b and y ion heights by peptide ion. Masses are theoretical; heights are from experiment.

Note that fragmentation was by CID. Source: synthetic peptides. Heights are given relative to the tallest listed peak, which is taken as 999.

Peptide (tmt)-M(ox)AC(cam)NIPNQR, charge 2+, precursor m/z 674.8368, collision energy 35
-----
(303.178 57) y2
(314.182 29) y5²⁺
(371.204 29) y6²⁺
(377.206 385) b1
(417.220 314) y3
(448.243 86) b2
(451.219 14) y7²⁺
(486.738 71) y8²⁺
(514.273 842) y4
(608.273 300) b3
(627.357 514) y5
(722.316 200) b4
(741.400 128) y6
(835.400 999) b5
(901.431 157) y7
(932.453 128) b6
(972.468 442) y8
(1046.496 86) b7
(1174.555 371) b8
-----

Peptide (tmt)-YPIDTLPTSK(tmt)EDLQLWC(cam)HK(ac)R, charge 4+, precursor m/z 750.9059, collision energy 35
-----
(345.224 30) y2
(393.234 70) b1
(414.700 40) y5²⁺
(471.242 50) y6²⁺
(476.235 10) y10³⁺
(482.283 40) y3
(490.286 30) b2
(535.272 20) y7²⁺
(591.814 120) y8²⁺
(595.321 30) y11³⁺
(603.370 100) b3
(624.331 40) y12³⁺
(642.314 160) y4
(649.327 30) y9²⁺
(658.014 40) y13³⁺
(690.365 250) y14³⁺
(713.848 60) y10²⁺
(718.397 360) b4
(728.060 60) y15³⁺
(761.742 30) y16³⁺
(787.963 60) b10²⁺
(800.084 50) y17³⁺
(819.445 240) b5
(828.393 200) y5
(837.779 30) y18³⁺
(852.485 50) b11²⁺
(870.130 80) y19³⁺
(886.133 30) b18³⁺
(892.477 40) y11²⁺
(909.998 160) b12²⁺
(932.529 250) b6
(935.993 40) y12²⁺
(941.477 110) y6
(942.835 120) b19³⁺
(966.540 90) b13²⁺
(986.517 110) y13²⁺
(1029.582 40) b7
(1030.569 120) b14²⁺
(1035.044 999) y14²⁺
(1069.536 40) y7
(1087.111 120) b15²⁺
(1091.586 20) y15²⁺
(1130.630 20) b8
(1142.109 20) y16²⁺
(1180.151 10) b16²⁺
(1182.620 30) y8
(1199.623 20) y17²⁺
(1217.661 10) b9
(1260.167 20) b17²⁺
-----

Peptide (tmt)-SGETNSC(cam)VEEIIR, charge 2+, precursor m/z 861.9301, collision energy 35
-----
(317.202 187) b1
(374.224 125) b2
(401.287 437) y3
(503.266 812) b3
(530.330 812) y4
(560.277 187) y9²⁺
(604.314 187) b4
(659.372 250) y5
(675.322 250) y11²⁺
(718.357 500) b5
(758.441 999) y6
(805.389 312) b6
(918.471 187) y7
(965.420 749) b7
(1005.503 312) y8
(1064.488 500) b8
(1119.546 250) y9
(1193.531 937) b9
(1220.594 999) y10
(1322.573 812) b10
(1349.637 187) y11
(1406.658 437) y12
(1435.657 437) b11
(1548.741 624) b12
-----

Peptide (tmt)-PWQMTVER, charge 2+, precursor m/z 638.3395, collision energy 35
-----
(304.162 30) y2
(403.230 60) y3
(504.278 170) y4
(513.302 260) b2
(641.361 130) b3
(763.377 200) y6
(772.401 330) b4
(873.449 390) b5
(949.456 170) y7
(972.517 390) b6
(1101.560 999) b7
-----

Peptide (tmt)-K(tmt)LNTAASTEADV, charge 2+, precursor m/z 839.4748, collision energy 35
-----
(529.342 160) b6²⁺
(572.858 120) b7²⁺
(587.428 40) b1
(623.382 100) b8²⁺
(687.903 639) b9²⁺
(700.512 40) b2
(723.422 490) b10²⁺
(763.347 20) y8
(780.935 999) b11²⁺
(814.555 30) b3
(915.603 30) b4
(986.640 70) b5
(1057.677 90) b6
(1144.709 60) b7
(1245.757 30) b8
-----

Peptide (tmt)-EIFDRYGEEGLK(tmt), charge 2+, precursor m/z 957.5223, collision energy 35
-----
(359.213 20) b1
(376.276 20) y1
(472.297 130) b2
(489.360 20) y2
(546.381 40) y3
(590.830 80) y8²⁺
(675.424 30) y4
(684.835 10) b9²⁺
(713.346 999) b10²⁺
(734.392 100) b4
(778.420 80) y11²⁺
(861.488 20) y6
(890.493 10) b5
(1024.551 30) y7
(1180.652 80) y8
(1239.621 30) b8
(1368.663 30) b9
(1538.769 10) b11
-----

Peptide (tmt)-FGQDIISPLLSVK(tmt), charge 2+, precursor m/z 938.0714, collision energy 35
-----
(376.276 250) y1
(377.239 100) b1
(434.260 60) b2
(475.344 100) y2
(486.818 20) y7²⁺
(562.376 350) y3
(675.460 140) y4
(677.346 999) b4
(749.956 10) y12²⁺
(788.544 30) y5
(790.430 400) b5
(885.597 529) y6
(903.514 509) b6
(972.629 689) y7
(990.546 330) b7
(1085.713 310) y8
(1087.599 20) b8
(1198.797 549) y9
(1200.683 130) b9
(1313.824 290) y10
(1400.799 70) b11
(1441.883 30) y11
(1498.904 150) y12
(1499.867 150) b12
-----